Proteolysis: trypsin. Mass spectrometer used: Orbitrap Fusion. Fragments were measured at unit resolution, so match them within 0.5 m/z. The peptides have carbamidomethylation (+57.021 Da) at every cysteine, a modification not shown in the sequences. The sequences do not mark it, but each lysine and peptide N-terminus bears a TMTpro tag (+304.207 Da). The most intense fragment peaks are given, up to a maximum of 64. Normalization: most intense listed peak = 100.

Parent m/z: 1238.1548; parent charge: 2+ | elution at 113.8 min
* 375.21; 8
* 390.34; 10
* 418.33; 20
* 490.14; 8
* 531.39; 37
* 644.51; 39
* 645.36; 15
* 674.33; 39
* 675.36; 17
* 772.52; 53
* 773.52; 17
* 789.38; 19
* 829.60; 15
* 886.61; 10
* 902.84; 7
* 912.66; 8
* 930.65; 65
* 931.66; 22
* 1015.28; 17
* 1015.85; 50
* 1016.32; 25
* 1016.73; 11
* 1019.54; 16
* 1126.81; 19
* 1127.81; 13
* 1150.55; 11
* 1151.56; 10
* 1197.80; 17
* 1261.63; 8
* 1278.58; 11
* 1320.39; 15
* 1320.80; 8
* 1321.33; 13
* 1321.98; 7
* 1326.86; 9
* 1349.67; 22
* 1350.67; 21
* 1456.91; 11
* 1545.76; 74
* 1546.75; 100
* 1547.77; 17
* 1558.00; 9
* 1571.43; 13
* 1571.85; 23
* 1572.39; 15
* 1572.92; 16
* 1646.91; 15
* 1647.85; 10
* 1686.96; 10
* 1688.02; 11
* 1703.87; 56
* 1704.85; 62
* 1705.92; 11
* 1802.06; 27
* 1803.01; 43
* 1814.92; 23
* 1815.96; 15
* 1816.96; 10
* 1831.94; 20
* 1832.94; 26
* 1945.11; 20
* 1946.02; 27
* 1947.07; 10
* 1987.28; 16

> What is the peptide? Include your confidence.
ILLQGTPVAQMTEDAIDAER - 99%

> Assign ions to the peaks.
y3 375.21
y4 490.14
y6 674.33
y7 789.38
y9 1019.54
y10 1150.55
y11 1278.58
y12 1349.67
y14 1545.76
y15 1646.91
y16 1703.87
y17 1831.94
y18 1945.11
b1 418.33
b2 531.39
b3 644.51
b4 772.52
b5 829.60
b6 930.65
b8 1126.81
b9 1197.80
b11 1456.91
b12 1558.00
b13 1686.96
b14 1802.06
y11-NH3 1261.63
y17-NH3 1814.92
b6-H2O 912.66
a1 390.34
a6 902.84
b3 isotope 645.36
b6 isotope 931.66
b8 isotope 1127.81
y10 isotope 1151.56
y12 isotope 1350.67
y15 isotope 1647.85
b13 isotope 1688.02
y16 isotope 1704.85
y17-NH3 isotope 1815.96
y17 isotope 1832.94
y18 isotope 1946.02

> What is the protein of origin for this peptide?
Complement C3 (C3, H9EXI6), residues 980 to 999; it is shared, with other genes numbering 1.

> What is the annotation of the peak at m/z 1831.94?
The peak at m/z 1831.94 is assigned to y17, which represents the last 17 residues (QGTPVAQMTEDAIDAER), charge 1+.

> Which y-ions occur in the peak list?
y3, y4, y6, y7, y9, y10, y11, y12, y14, y15, y16, y17 and y18.

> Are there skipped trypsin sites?
No site was missed.